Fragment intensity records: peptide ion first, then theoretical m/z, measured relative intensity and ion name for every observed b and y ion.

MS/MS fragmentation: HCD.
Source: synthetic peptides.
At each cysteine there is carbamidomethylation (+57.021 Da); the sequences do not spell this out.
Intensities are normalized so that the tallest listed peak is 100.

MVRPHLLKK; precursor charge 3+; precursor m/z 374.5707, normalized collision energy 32
147.113 59 y1
194.112 3 b3(2+)
231.116 7 b2
242.639 1 b4(2+)
251.192 5 y4(2+)
275.208 43 y2
311.168 45 b5(2+)
319.721 2 y5(2+)
367.710 18 b6(2+)
368.247 3 y6(2+)
387.217 25 b3
388.292 27 y3
424.252 4 b7(2+)
446.298 15 y7(2+)
484.270 11 b4
488.300 3 b8(2+)
495.832 40 y8(2+)
501.376 18 y4
621.329 100 b5
638.435 3 y5
734.413 20 b6
735.488 8 y6
847.497 9 b7

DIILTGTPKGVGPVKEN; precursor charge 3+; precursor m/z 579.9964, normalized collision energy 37
133.061 15 y1
229.118 100 b2
262.103 7 y2
293.663 3 y5(2+)
342.202 37 b3
390.198 43 y3
455.286 4 b4
464.267 4 y9(2+)
489.267 3 y4
512.793 27 y10(2+)
563.317 6 y11(2+)
576.835 4 b12(2+)
586.320 10 y5
591.828 5 y12(2+)
613.356 2 b6
642.351 21 y13(2+)
643.341 25 y6
698.893 11 y14(2+)
742.409 4 y7
755.435 9 y15(2+)
799.431 20 y8
811.456 5 b8
927.526 6 y9
1024.579 20 y10
1182.648 5 y12
1283.695 5 y13

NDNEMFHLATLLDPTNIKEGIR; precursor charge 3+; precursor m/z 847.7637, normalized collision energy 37
175.119 29 y1
230.077 17 b2
344.120 9 b3
345.224 30 y3
415.248 8 y7(2+)
465.772 9 y8(2+)
473.163 12 b4
474.267 25 y4
514.298 27 y9(2+)
602.362 37 y5
715.446 22 y6
829.489 32 y7
888.331 20 b7
930.537 24 y8
1001.415 12 b8
1027.589 100 y9
1072.452 10 b9
1142.616 18 y10

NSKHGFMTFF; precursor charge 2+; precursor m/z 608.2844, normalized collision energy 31
166.086 67 y1
202.082 9 b2
313.155 100 y2
330.177 3 b3
336.167 1 b6(2+)
401.687 8 b7(2+)
414.202 19 y3
443.699 17 y7(2+)
452.211 20 b8(2+)
467.236 4 b4
507.747 8 y8(2+)
524.258 5 b5
525.745 22 b9(2+)
545.243 4 y4
551.263 7 y9(2+)
671.326 18 b6
802.366 29 b7
886.392 31 y7
903.414 33 b8
1014.487 6 y8
1050.483 9 b9

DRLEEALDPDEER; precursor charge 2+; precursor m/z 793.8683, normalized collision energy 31
175.119 9 y1
272.135 2 b2
304.162 13 y2
385.219 1 b3
433.204 17 y3
514.262 4 b4
643.305 4 b5
645.284 100 y5
714.342 1 b6
736.355 28 y12(2+)
760.311 3 y6
827.426 8 b7
873.395 2 y7
942.453 89 b8
944.432 5 y8
1039.505 1 b9
1073.475 3 y9
1154.532 9 b10
1202.517 1 y10
1283.575 5 b11
1315.601 2 y11
1412.618 2 b12

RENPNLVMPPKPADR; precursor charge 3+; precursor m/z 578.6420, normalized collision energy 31
175.119 14 y1
229.622 1 y4(2+)
249.127 1 b4(2+)
286.151 1 b2
290.146 1 y2
293.669 1 y5(2+)
306.148 23 b5(2+)
342.195 9 y6(2+)
361.183 3 y3
362.690 33 b6(2+)
390.722 100 y7(2+)
400.194 7 b3
412.225 14 b7(2+)
456.242 11 y8(2+)
458.236 18 y4
477.745 1 b8(2+)
505.776 1 y9(2+)
562.318 1 y10(2+)
586.331 4 y5
611.290 28 b5
667.866 1 y12(2+)
683.383 34 y6
724.374 41 b6
780.436 74 y7
789.409 1 y14(2+)
823.442 38 b7
911.477 18 y8
954.483 30 b8
1010.545 3 y9

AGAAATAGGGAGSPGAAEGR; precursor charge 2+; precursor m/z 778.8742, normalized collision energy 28
200.103 10 b3
232.140 9 y2
271.140 23 b4
342.177 23 b5
361.183 6 y3
432.220 8 y4
443.225 16 b6
514.262 16 b7
560.279 3 y6
571.283 4 b8
608.289 9 y15(2+)
628.305 4 b9
643.808 6 y16(2+)
657.331 47 y7
679.326 3 y17(2+)
685.326 7 b10
744.363 10 y8
756.363 10 b11
801.385 32 y9
813.385 4 b12
872.422 13 y10
900.417 9 b13
929.444 22 y11
986.465 31 y12
1043.486 100 y13
1114.524 44 y14
1215.571 37 y15
1286.608 11 y16

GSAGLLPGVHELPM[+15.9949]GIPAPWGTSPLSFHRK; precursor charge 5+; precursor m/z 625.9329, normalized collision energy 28
145.061 7 b2
147.113 3 y1
216.098 2 b3
273.119 7 b4
303.214 3 y2
358.201 8 y9(3+)
386.203 10 b5
440.273 5 y3
442.759 5 y7(2+)
471.586 34 y12(3+)
486.275 3 y8(2+)
495.265 2 y13(3+)
499.287 6 b6
527.616 5 y14(3+)
565.309 15 y10(2+)
565.311 15 y15(3+)
566.311 9 b12(2+)
587.341 4 y4
633.330 16 y17(3+)
658.349 14 y11(2+)
674.373 8 y5
688.356 2 b14(2+)
703.375 2 y19(3+)
706.875 91 y12(2+)
716.866 8 b15(2+)
742.394 14 y13(2+)
773.408 5 b16(2+)
787.457 2 y6
790.920 100 y14(2+)
876.457 3 y24(3+)
884.510 10 y7
889.489 2 b10
971.542 6 y8
1072.590 4 y9
1129.611 13 y10
1131.616 5 b12
1315.691 2 y11
1412.743 4 y12

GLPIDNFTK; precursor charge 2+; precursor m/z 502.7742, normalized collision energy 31
147.113 4 y1
171.113 5 b2
248.160 2 y2
268.166 1 b3
395.229 1 y3
417.721 100 y7(2+)
509.272 5 y4
624.299 26 y5
737.383 21 y6
834.436 28 y7

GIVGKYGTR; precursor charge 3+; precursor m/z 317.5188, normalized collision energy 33
171.113 8 b2
175.119 79 y1
276.167 5 y2
312.677 6 y5(2+)
333.188 40 y3
341.188 9 y6(2+)
496.251 100 y4
624.346 9 y5
681.368 38 y6

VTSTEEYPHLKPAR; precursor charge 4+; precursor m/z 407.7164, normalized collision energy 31
172.108 3 y3(2+)
175.119 17 y1
201.123 19 b2
246.156 2 y2
273.505 1 y7(3+)
292.698 2 y5(2+)
343.209 42 y3
361.227 62 y6(2+)
409.753 100 y7(2+)
471.304 43 y4
491.285 20 y8(2+)
555.806 21 y9(2+)
584.388 54 y5
620.328 27 y10(2+)
670.852 13 y11(2+)
714.367 4 y12(2+)
721.447 18 y6
818.500 36 y7
981.563 4 y8
1110.605 2 y9

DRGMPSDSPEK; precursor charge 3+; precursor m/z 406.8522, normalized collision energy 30
147.113 16 y1
187.108 3 y3(2+)
230.602 1 b4(2+)
230.624 2 y4(2+)
272.135 6 b2
276.155 8 y2
279.129 3 b5(2+)
322.645 2 b6(2+)
329.157 38 b3
373.208 53 y3
380.180 12 y7(2+)
460.197 100 b4
552.261 1 y10(2+)
557.250 4 b5
575.267 22 y5
644.282 10 b6
662.299 28 y6
759.352 21 y7
846.341 1 b8